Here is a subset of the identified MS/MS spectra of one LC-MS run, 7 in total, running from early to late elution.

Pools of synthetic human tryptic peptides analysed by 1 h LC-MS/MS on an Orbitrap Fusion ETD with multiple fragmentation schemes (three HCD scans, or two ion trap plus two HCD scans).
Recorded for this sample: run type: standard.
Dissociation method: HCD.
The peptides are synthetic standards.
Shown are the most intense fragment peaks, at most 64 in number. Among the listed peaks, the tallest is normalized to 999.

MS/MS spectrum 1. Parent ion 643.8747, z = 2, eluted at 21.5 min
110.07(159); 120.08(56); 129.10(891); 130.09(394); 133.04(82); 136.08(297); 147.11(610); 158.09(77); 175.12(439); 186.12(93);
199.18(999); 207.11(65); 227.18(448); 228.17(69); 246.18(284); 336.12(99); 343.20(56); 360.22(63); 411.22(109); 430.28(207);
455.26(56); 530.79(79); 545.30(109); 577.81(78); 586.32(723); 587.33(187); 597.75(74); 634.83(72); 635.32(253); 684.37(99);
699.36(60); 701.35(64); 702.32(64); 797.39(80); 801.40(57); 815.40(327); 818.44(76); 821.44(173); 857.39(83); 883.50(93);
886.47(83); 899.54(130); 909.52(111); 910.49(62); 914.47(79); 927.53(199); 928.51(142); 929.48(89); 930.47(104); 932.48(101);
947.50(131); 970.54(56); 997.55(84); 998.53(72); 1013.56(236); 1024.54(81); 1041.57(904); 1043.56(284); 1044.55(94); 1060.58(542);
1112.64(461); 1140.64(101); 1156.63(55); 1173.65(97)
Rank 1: IILERNSTNVK [99%]
Calculated monoisotopic mass: 1285.7354 Da
Precursor error: -0.4 ppm
Measured neutral mass: 1285.735 Da
Peak annotations: y1-18 = 129.10, y1-17 = 130.09, y1 = 147.11, a2 = 199.18, b2 = 227.18, y2 = 246.18, y3-17 = 343.20, y3 = 360.22, b8-18(2+) = 455.26, y9(2+) = 530.79, y10(2+) = 587.33, y7 = 818.44, a8 = 899.54, b8-18 = 909.52, b8-17 = 910.49, b8 = 927.53, y8-18 = 929.48, y8-17 = 930.47, y8 = 947.50, b9-17 = 1024.54, b9 = 1041.57, y9-17 = 1043.56, y9 = 1060.58, a10 = 1112.64, b10 = 1140.64, y10-17 = 1156.63, y10 = 1173.65

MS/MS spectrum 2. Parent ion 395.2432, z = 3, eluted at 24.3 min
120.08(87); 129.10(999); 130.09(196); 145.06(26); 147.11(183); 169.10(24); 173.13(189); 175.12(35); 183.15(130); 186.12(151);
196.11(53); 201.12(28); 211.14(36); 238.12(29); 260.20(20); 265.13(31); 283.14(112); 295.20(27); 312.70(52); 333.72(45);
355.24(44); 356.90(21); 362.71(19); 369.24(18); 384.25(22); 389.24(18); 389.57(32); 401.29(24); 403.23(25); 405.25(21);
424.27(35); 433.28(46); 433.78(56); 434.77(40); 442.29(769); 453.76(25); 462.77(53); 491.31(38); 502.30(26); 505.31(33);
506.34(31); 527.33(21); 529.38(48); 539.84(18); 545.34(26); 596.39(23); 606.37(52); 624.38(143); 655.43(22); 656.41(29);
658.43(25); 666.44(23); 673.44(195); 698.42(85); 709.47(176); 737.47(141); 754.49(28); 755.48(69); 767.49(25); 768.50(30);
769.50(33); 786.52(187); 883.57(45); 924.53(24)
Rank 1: DGKPLGRISIK [99%]
Calculated monoisotopic mass: 1182.7085 Da
Precursor error: -0.6 ppm
Measured neutral mass: 1182.708 Da
Peak annotations: y1-18 = 129.10, y1-17 = 130.09, a2 = 145.06, y1 = 147.11, IS-28 internal = 173.13, PL-28 internal = 183.15, GK internal = 186.12, IS internal = 201.12, PL internal = 211.14, y2 = 260.20, b3-18 = 283.14, y8(3+) = 295.20, y10(3+) = 356.90, b7(2+) = 362.71, prec-18(3+) = 389.24, prec-17(3+) = 389.57, PLGR internal = 424.27, y8-18(2+) = 433.28, y8-17(2+) = 433.78, y8(2+) = 442.29, b9-18(2+) = 453.76, b9(2+) = 462.77, y9(2+) = 506.34, PLGRIS internal = 624.38, y6-18 = 655.43, y6-17 = 656.41, y6 = 673.44, y7-18 = 768.50, y7-17 = 769.50, y7 = 786.52, y8 = 883.57, b9 = 924.53

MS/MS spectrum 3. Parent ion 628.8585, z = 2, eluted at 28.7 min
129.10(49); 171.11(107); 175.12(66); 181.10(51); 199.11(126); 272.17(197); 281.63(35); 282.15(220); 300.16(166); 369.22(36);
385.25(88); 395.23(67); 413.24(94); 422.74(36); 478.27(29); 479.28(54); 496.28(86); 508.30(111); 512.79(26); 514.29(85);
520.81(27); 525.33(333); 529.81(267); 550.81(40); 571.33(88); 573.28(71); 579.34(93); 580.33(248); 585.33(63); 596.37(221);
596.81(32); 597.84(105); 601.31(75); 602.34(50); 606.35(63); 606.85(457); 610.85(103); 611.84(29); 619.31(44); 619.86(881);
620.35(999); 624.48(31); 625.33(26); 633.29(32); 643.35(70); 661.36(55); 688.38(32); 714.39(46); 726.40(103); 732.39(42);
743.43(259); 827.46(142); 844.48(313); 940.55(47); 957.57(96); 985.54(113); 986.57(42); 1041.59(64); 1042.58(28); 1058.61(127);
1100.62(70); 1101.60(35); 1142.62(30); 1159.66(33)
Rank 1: PTTLTFAPRPR [99%]
Calculated monoisotopic mass: 1255.7037 Da
Precursor error: -1.0 ppm
Measured neutral mass: 1255.702 Da
Peak annotations: a2 = 171.11, y1 = 175.12, b2-18 = 181.10, b2 = 199.11, y2 = 272.17, b3-18 = 282.15, b3 = 300.16, a4 = 385.25, b4-18 = 395.23, b4 = 413.24, y7(2+) = 422.74, y8(2+) = 479.28, b5-18 = 496.28, y4-17 = 508.30, b5 = 514.29, y9-18(2+) = 520.81, y4 = 525.33, y9(2+) = 529.81, y10-18(2+) = 571.33, y5-17 = 579.34, y10(2+) = 580.33, y5 = 596.37, prec-18(2+) = 619.86, prec-17(2+) = 620.35, b6-18 = 643.35, b6 = 661.36, y6-17 = 726.40, b7 = 732.39, y6 = 743.43, y7-17 = 827.46, y7 = 844.48, y8-17 = 940.55, y8 = 957.57, b9 = 985.54, y9-17 = 1041.59, y9 = 1058.61, y10-17 = 1142.62, y10 = 1159.66

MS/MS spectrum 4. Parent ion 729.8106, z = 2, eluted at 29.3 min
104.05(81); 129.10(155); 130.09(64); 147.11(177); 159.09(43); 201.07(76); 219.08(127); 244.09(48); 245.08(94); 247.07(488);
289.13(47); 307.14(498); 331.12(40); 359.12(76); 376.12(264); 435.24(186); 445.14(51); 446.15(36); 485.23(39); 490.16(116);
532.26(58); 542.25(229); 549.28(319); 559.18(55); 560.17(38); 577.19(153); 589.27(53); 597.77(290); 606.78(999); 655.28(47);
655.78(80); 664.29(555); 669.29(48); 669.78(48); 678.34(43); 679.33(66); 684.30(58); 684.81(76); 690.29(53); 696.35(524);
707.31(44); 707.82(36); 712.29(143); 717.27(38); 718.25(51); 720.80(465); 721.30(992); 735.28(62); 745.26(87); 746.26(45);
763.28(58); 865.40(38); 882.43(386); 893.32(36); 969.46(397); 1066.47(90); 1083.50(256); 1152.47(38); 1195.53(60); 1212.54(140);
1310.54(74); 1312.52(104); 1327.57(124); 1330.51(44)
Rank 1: MDENSWFNKC(cam)K [99%]
Calculated monoisotopic mass: 1457.6068 Da
Precursor error: -0.1 ppm
Measured neutral mass: 1457.607 Da
Peak annotations: imm M = 104.05, y1-18 = 129.10, y1-17 = 130.09, y1 = 147.11, imm W = 159.09, a2 = 219.08, EN internal = 244.09, DE internal = 245.08, b2 = 247.07, y2-18 = 289.13, y2 = 307.14, ENS internal = 331.12, DEN internal = 359.12, b3 = 376.12, y3 = 435.24, DENS internal = 446.15, y7(2+) = 485.23, b4 = 490.16, y4-17 = 532.26, y8(2+) = 542.25, y4 = 549.28, b5-18 = 559.18, b5-17 = 560.17, b5 = 577.19, y9-18(2+) = 597.77, y9(2+) = 606.78, y10-17(2+) = 655.78, y10(2+) = 664.29, y5-17 = 679.33, y5 = 696.35, prec-18(2+) = 720.80, prec-17(2+) = 721.30, a6 = 735.28, b6-18 = 745.26, b6 = 763.28, y6-17 = 865.40, y6 = 882.43, y7 = 969.46, y8-17 = 1066.47, y8 = 1083.50, b9 = 1152.47, y9-17 = 1195.53, y9 = 1212.54, y10-17 = 1310.54, b10 = 1312.52, y10 = 1327.57

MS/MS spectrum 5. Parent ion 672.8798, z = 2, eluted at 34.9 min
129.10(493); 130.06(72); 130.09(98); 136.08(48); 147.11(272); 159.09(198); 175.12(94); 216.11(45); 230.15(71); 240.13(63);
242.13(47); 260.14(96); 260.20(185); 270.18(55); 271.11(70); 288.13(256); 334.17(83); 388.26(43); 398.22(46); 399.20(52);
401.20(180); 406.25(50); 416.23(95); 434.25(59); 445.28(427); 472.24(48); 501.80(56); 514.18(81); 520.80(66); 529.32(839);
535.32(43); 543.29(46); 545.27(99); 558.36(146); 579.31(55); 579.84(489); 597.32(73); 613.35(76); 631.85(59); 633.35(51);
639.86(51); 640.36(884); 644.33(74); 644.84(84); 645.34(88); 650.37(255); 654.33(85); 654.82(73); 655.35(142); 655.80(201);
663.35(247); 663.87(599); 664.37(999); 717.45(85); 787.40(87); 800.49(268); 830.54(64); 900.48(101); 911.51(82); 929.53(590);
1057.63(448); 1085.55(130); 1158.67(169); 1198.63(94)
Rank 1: WTKEELIGQLK [99%]
Calculated monoisotopic mass: 1343.7449 Da
Precursor error: +0.1 ppm
Measured neutral mass: 1343.745 Da
Peak annotations: y1-18 = 129.10, y1-17 = 130.09, y1 = 147.11, imm W = 159.09, TK internal = 230.15, a2 = 260.14, y2 = 260.20, b2 = 288.13, y3 = 388.26, b3-18 = 398.22, b3-17 = 399.20, b3 = 416.23, y4 = 445.28, y9-17(2+) = 520.80, y9(2+) = 529.32, b9(2+) = 543.29, b4 = 545.27, y5 = 558.36, y10(2+) = 579.84, prec-18(2+) = 663.87, prec-17(2+) = 664.37, b6 = 787.40, y7 = 800.49, b7 = 900.48, y8-18 = 911.51, y8 = 929.53, y9 = 1057.63, b9 = 1085.55, y10 = 1158.67, b10 = 1198.63

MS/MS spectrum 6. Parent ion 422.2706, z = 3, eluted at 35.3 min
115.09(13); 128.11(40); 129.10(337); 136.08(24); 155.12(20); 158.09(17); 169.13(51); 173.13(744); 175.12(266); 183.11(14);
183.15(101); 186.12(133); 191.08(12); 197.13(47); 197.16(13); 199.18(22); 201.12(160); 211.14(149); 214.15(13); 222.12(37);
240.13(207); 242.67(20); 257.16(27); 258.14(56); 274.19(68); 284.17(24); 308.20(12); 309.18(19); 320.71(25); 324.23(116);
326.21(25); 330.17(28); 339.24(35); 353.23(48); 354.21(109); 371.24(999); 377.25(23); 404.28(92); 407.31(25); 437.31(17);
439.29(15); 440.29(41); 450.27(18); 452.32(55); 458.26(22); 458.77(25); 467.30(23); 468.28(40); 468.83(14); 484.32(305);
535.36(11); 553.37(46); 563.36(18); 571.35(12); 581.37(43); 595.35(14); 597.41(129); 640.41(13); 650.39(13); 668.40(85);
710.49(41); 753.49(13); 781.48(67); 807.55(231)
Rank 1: TVEKPLILPVR [99%]
Calculated monoisotopic mass: 1263.7915 Da
Precursor error: -1.2 ppm
Measured neutral mass: 1263.790 Da
Peak annotations: y1-17 = 158.09, PV-28 internal = 169.13, a2 = 173.13, y1 = 175.12, b2-18 = 183.11, PL-28 internal = 183.15, y3(2+) = 186.12, PV internal = 197.13, b2 = 201.12, PL internal = 211.14, EK-18 internal = 240.13, y4(2+) = 242.67, y2-17 = 257.16, EK internal = 258.14, y2 = 274.19, PLI internal = 324.23, b3 = 330.17, KPL internal = 339.24, y3-18 = 353.23, y3-17 = 354.21, y3 = 371.24, y7(2+) = 404.28, PLIL internal = 437.31, KPLI internal = 452.32, b4 = 458.26, y4-17 = 467.30, EKPL internal = 468.28, y4 = 484.32, y5 = 597.41, a6 = 640.41, b6-18 = 650.39, b6 = 668.40, y6 = 710.49, a7 = 753.49, b7 = 781.48, y7 = 807.55

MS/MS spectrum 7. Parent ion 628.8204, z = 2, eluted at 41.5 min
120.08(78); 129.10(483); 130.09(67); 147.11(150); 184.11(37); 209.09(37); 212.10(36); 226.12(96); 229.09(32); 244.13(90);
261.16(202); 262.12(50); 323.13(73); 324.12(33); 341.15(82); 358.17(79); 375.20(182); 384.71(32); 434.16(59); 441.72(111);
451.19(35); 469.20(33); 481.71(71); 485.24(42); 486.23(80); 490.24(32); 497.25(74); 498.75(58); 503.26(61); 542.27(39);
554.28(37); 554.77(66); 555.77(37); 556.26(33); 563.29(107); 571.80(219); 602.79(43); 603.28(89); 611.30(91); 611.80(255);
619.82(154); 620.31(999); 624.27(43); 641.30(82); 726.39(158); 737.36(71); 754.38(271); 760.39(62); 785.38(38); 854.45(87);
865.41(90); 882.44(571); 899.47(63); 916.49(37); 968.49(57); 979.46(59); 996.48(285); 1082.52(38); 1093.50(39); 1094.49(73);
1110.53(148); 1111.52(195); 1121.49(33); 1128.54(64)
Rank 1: NPERGSIQNNK [99%]
Calculated monoisotopic mass: 1255.6269 Da
Precursor error: -0.5 ppm
Measured neutral mass: 1255.626 Da
Peak annotations: y1-18 = 129.10, y1-17 = 130.09, y1 = 147.11, a2 = 184.11, b2 = 212.10, NN internal = 229.09, y2-17 = 244.13, y2 = 261.16, b3-18 = 323.13, b3-17 = 324.12, b3 = 341.15, y3-17 = 358.17, y3 = 375.20, b8(2+) = 441.72, y4-18 = 485.24, y4-17 = 486.23, b9-17(2+) = 490.24, b4 = 497.25, b9(2+) = 498.75, y4 = 503.26, b10(2+) = 555.77, y10-17(2+) = 563.29, y10(2+) = 571.80, prec-18(2+) = 619.82, prec-17(2+) = 620.31, b6-17 = 624.27, b6 = 641.30, a7 = 726.39, b7-17 = 737.36, b7 = 754.38, y7 = 760.39, a8 = 854.45, b8-17 = 865.41, b8 = 882.44, y8-17 = 899.47, y8 = 916.49, a9 = 968.49, b9-17 = 979.46, b9 = 996.48, b10-17 = 1093.50, b10 = 1110.53